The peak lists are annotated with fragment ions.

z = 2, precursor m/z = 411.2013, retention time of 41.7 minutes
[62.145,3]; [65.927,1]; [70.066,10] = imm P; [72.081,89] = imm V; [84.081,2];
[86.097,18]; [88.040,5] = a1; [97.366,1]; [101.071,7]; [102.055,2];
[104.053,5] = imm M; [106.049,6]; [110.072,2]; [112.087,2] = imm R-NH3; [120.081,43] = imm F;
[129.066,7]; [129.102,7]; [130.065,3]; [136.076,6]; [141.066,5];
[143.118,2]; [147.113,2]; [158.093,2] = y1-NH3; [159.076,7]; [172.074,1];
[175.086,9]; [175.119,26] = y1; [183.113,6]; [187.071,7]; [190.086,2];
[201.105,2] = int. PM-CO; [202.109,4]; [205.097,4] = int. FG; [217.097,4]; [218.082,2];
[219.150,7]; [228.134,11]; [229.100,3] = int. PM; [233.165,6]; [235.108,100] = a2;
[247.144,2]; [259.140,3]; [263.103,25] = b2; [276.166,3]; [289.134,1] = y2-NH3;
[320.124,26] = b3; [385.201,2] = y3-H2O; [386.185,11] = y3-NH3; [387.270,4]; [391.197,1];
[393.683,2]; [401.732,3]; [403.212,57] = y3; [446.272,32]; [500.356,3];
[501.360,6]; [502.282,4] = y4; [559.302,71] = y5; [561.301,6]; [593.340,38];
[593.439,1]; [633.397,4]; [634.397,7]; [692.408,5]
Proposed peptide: DFGVPMR (confident, 99%)
PTMs: none | Mass error: -2.6 ppm | Cleavages seen: 4 of 6 | Precursor neutral mass: 820.388 Da | Residues the ladder does not order: D1-F2, P5-M6

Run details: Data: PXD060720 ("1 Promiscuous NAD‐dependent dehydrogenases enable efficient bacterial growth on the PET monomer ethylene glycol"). The sample originates from Paracoccus denitrificans SD1. Experimental condition: material: cells. Proteolysis: trypsin. The peptide ions were fragmented by HCD; the mass spectrometer was Orbitrap Exploris 480.